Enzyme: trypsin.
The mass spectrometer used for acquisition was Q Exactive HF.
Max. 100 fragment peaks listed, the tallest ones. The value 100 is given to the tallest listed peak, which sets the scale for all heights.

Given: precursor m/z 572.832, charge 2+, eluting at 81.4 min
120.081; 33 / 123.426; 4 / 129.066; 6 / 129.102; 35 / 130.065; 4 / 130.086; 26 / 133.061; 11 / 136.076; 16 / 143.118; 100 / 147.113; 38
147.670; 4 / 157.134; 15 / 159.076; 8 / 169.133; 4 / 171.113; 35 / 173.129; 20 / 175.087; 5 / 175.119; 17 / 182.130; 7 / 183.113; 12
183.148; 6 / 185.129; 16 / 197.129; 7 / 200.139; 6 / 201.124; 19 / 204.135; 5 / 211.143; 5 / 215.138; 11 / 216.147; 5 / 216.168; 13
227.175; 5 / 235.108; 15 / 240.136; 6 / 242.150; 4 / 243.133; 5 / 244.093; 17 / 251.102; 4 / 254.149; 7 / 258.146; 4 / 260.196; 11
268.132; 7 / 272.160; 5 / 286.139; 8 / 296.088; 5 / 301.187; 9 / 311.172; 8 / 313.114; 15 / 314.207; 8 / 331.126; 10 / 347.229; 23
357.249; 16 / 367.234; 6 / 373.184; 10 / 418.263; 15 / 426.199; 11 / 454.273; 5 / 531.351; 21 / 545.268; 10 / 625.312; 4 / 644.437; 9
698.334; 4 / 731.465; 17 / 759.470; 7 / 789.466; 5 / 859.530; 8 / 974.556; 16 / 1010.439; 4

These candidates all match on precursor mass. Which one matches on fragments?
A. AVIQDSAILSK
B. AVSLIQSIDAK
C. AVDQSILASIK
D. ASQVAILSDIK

(C)
Ion types: b and y; matched: 5 for A, 4 for B, 11 for C and 4 for D.

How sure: 0.99
Fragment annotation: 129.102 is y1-H2O | 130.086 is y1-NH3 | 143.118 is a2 | 147.113 is y1 | 157.134 is int LA-CO | 159.076 is int AS | 171.113 is b2 | 173.129 is int SI-CO | 183.113 is int SI-H2O | 185.129 is int LA | 201.124 is int SI | 227.175 is int IL | 244.093 is int DQ | 254.149 is int LAS-H2O | 258.146 is a3 | 260.196 is y2 | 268.132 is b3-H2O | 272.160 is int LAS | 286.139 is b3 | 313.114 is int DQS-H2O | 314.207 is y6-NH3²⁺ | 331.126 is int DQS | 347.229 is y3 | 418.263 is y4 | 531.351 is y5 | 644.437 is y6 | 731.465 is y7 | 859.530 is y8 | 974.556 is y9